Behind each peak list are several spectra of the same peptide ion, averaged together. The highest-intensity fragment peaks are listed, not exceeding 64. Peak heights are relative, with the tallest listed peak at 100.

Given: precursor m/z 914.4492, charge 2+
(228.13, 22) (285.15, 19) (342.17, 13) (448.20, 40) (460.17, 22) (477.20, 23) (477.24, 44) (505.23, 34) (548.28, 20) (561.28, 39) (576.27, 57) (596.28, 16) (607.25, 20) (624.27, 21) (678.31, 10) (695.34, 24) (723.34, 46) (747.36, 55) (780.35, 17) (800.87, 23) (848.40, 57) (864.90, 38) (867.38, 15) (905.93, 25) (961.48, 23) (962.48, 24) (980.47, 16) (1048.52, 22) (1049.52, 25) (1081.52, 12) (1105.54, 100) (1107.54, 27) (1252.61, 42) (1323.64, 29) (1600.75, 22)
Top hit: VQGGYAFGSLTWLDDAK 0.99
Modifications: none; Monoisotopic mass: 1826.8839 Da
Matched peaks: 448.20 = y4; 561.28 = y5; 747.36 = y6; 848.40 = y7; 961.48 = y8; 1048.52 = y9; 1105.54 = y10; 1252.61 = y11; 1323.64 = y12; 1600.75 = y15; 800.87 = y15²⁺; 864.90 = y16²⁺; 228.13 = b2; 285.15 = b3; 342.17 = b4; 505.23 = b5; 576.27 = b6; 723.34 = b7; 780.35 = b8; 867.38 = b9; 980.47 = b10; 1081.52 = b11; 477.24 = a5; 548.28 = a6; 695.34 = a7; 905.93 = prec-NH3²⁺; 962.48 = y8 M+1; 1049.52 = y9 M+1

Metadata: Sample origin: Zea mays. Fragmentation: CID.